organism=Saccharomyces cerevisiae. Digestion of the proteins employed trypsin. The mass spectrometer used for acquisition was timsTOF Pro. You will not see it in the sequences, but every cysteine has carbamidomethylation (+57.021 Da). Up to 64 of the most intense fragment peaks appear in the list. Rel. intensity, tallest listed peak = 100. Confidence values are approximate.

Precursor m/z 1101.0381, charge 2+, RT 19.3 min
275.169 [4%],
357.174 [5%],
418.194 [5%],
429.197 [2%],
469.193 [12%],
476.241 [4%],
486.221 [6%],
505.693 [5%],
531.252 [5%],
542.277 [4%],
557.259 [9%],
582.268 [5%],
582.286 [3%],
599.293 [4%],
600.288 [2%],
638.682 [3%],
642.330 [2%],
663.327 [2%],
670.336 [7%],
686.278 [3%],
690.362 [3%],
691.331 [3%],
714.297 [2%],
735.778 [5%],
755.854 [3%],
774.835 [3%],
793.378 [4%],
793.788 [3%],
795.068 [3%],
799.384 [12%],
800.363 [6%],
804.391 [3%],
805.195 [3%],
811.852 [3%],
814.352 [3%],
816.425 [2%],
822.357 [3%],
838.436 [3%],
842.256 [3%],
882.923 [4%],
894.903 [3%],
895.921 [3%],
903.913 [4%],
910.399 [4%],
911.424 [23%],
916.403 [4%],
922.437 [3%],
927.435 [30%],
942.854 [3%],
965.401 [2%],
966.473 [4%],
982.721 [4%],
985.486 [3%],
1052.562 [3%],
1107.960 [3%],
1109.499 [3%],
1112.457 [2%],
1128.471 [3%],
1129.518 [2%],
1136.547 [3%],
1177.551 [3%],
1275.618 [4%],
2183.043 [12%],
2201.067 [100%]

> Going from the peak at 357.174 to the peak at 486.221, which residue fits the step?
The spacing comes out at 129.047. That corresponds to glutamate (E), residue mass 129.043.

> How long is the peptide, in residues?
19 amino acid residues.

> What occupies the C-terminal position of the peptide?
That is lysine (K).

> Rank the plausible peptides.
QLDELAEQPPDQFTLDDVK, high, 99%

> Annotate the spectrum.
357.174 b3 | 429.197 int(DELA) | 469.193 b4-17 | 476.241 y4 | 486.221 b4 | 582.286 b5-17 | 599.293 b5 | 670.336 b6 | 690.362 y6 | 793.378 y14-17^2 | 799.384 b7 | 910.399 b8-17 | 927.435 b8 | 1177.551 y10

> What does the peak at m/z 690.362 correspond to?
The peak at m/z 690.362 is y6: the last 6 residues (TLDDVK), charge 1+.